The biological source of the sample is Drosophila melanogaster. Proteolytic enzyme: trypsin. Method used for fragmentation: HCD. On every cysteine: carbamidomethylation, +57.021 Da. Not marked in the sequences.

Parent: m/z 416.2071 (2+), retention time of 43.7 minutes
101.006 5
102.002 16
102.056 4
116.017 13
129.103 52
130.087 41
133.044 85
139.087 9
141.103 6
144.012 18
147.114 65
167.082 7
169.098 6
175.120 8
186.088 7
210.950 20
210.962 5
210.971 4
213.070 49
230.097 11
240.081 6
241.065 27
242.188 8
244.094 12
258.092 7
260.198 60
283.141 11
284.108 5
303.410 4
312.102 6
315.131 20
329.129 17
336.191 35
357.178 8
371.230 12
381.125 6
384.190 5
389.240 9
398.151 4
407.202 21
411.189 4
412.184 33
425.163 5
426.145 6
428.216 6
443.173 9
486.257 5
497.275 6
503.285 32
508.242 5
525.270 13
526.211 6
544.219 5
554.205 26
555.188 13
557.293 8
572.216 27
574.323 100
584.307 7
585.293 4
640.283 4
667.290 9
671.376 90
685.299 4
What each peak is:
- 147.114: y1
- 260.198: y2
- 389.240: y3
- 503.285: y4
- 574.323: y5
- 671.376: y6
- 336.191: y6^2+
- 258.092: b2
- 329.129: b3
- 443.173: b4
- 572.216: b5
- 685.299: b6
- 129.103: y1-18
- 130.087: y1-17
- 242.188: y2-18
- 371.230: y3-18
- 486.257: y4-17
- 557.293: y5-17
- 240.081: b2-18
- 425.163: b4-18
- 426.145: b4-17
- 554.205: b5-18
- 555.188: b5-17
- 667.290: b6-18
- 133.044: a1
- 230.097: a2
- 544.219: a5
- 407.202: prec-18^2+
- 141.103: int PA-28
- 169.098: int PA
- 186.088: int AN
- 244.094: int NE
- 283.141: int PAN
- 315.131: int ANE
- 357.178: int NEL
- 412.184: int PANE
- 428.216: int ANEL
- 525.270: int PANEL
- 102.056: immonium E
What it could be:
1) CPANELK, very strong, 99%
Mods: only the fixed ones | Chemical formula: C34H58N10O12S | Error: +4.8 ppm | Bond coverage: 6 of 6 | Taxon: Drosophila melanogaster | Measured neutral mass: 830.400 Da